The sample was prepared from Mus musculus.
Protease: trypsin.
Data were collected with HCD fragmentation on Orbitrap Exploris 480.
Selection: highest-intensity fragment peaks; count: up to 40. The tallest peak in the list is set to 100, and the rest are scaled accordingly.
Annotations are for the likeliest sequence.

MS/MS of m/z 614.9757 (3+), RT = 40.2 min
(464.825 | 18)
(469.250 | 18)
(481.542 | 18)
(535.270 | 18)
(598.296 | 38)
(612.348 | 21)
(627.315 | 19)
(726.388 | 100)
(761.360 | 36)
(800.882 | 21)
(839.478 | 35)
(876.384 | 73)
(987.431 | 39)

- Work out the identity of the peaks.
  469.250: y4; 598.296: y5; 612.348: b5; 726.388: b6; 761.360: y6; 839.478: b7; 876.384: y7; 987.431: y8-NH3

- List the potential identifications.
  * VNREINLQDYEGHQK (confidence 0.99)

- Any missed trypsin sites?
  1, C-terminal to R3.

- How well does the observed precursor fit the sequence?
  With a calculated m/z of 614.9746, the error comes to +1.8 ppm.

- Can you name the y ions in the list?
  y4, y5, y6 and y7.

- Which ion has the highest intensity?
  Peak at m/z 726.388, assigned b6: the first 6 residues (VNREIN), charge 1+.